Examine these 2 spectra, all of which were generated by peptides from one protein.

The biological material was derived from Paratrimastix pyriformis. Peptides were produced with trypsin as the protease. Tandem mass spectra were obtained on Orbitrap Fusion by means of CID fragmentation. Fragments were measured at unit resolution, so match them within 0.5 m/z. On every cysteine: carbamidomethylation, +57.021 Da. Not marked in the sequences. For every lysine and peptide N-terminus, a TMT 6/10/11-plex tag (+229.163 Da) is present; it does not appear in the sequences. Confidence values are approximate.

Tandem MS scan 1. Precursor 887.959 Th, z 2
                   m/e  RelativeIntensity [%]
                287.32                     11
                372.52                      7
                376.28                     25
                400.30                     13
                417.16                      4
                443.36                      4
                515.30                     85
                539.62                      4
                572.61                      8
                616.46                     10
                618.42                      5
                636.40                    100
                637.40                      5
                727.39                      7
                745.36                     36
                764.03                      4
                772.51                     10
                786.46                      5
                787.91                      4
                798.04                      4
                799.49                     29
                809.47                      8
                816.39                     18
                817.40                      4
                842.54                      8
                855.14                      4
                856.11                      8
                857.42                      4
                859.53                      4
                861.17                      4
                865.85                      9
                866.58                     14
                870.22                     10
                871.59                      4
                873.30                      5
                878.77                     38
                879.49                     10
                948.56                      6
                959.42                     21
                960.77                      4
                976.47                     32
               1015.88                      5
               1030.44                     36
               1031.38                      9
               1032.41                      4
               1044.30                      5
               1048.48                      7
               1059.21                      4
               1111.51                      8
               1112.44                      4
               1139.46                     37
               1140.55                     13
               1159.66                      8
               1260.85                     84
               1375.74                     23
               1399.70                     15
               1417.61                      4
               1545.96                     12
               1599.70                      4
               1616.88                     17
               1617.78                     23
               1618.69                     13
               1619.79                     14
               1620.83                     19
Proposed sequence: GIDTEACYPYK (99%)
Matched peaks: b1+ (287.32); y1+ (376.28); b2+ (400.30); b3+ (515.30); b4+ (616.46); y3-H2O+ (618.42); y3+ (636.40); y3+ isotope (637.40); b5-H2O+ (727.39); b5+ (745.36); y4+ (799.49); b6+ (816.39); b6+ isotope (817.40); precursor-H2O++ (878.77); a7+ (948.56); y5+ (959.42); b7+ (976.47); y6+ (1030.44); y6+ isotope (1031.38); a8+ (1111.51); b8+ (1139.46); b8+ isotope (1140.55); y7+ (1159.66); y8+ (1260.85); y9+ (1375.74); b10+ (1399.70)

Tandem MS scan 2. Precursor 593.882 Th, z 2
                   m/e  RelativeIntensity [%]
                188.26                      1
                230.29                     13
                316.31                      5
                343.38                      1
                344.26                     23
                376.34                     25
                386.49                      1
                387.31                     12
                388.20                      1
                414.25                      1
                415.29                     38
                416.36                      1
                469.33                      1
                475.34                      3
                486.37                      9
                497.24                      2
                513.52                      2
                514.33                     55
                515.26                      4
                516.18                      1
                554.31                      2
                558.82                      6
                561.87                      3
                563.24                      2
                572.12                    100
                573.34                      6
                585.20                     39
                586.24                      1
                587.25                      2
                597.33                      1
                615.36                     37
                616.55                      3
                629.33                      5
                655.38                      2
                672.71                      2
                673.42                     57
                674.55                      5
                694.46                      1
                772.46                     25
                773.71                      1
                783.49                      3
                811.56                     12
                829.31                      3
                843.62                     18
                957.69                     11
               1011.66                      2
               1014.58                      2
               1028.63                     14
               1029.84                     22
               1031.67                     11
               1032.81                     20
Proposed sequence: NAVTPVK (99%)
Matched peaks: a1+ (316.31); b1+ (344.26); y1+ (376.34); a2+ (387.31); b2+ (415.29); b2+ isotope (416.36); y2+ (475.34); a3+ (486.37); b3+ (514.33); b3+ isotope (515.26); precursor-H2O++ (585.20); b4+ (615.36); b4+ isotope (616.55); y4+ (673.42); y4+ isotope (674.55); b5-H2O+ (694.46); y5+ (772.46); a6+ (783.49); b6+ (811.56); y6+ (843.62)

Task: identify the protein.
Cysteine proteinase 3 (PAPYR_4422, A0ABQ8UKC4).

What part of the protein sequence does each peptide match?
NAVTPVK (117-123), GIDTEACYPYK (188-198).

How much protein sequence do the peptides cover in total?
18 of the 326 residues, or 6%.